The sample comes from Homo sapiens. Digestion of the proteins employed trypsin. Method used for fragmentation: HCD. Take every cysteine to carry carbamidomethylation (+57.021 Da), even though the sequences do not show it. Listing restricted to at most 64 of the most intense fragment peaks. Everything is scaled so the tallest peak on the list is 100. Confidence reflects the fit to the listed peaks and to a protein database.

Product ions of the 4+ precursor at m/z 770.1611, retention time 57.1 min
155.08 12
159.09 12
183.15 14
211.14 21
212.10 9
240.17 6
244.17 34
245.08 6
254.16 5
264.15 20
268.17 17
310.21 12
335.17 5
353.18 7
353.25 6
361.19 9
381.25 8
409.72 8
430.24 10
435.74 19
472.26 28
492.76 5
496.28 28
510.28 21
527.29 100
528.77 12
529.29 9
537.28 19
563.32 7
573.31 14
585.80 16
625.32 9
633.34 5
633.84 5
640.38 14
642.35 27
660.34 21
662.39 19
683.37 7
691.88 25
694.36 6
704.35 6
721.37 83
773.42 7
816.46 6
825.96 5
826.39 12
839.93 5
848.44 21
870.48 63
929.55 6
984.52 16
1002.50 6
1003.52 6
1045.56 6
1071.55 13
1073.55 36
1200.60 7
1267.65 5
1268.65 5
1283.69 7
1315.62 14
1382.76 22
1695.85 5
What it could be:
1) RPQQPNPPSAPLVPGLLDQ[Deamidated]SNPLSTPMPK (98%)
Formula: C136H221N37O42S
Calculated monoisotopic mass: 3076.6016 Da
Share of listed intensity explained: 73%
Backbone bonds with an ion: 19 of 28
From protein: General transcription factor 3C polypeptide 2 (GTF3C2, Q8WUA4)
Measured neutral mass: 3076.615 Da
Stretches of unproven order: R1-P2, P5-N6, P8-S9, P14-L17, P26-M27, P28-K29
Fragment ions: [(721.37, "b6+"), (870.48, "y8+"), (1073.55, "b10+"), (244.17, "y2+"), (496.28, "internal PGLLD"), (472.26, "y4+"), (642.35, "b12++"), (691.88, "b13++"), (1382.76, "b13+"), (660.34, "y6+"), (848.44, "y16++"), (211.14, "internal PL"), (510.28, "b4+"), (435.74, "y8++"), (537.28, "b10++"), (268.17, "internal PGL"), (585.80, "b11++"), (984.52, "y9+"), (573.31, "y5+"), (183.15, "internal PL-CO"), (1315.62, "y12+"), (1071.55, "y10+"), (310.21, "internal PLV"), (155.08, "internal PG"), (361.19, "b6++"), (625.32, "internal PGLLDQ[Deamidated]"), (212.10, "internal PN"), (381.25, "internal APLV"), (409.72, "b7++"), (773.42, "y7+"), (683.37, "b13-NH3++"), (1283.69, "b12+"), (353.18, "internal PPSA"), (563.32, "internal PPSAPL"), (1200.60, "y11+"), (1002.50, "b9+"), (816.46, "b16-H2O++"), (245.08, "internal DQ[Deamidated]"), (1045.56, "a10+"), (704.35, "b6-NH3+"), (633.84, "b12-NH3++"), (254.16, "b2+"), (633.34, "b12-H2O++")]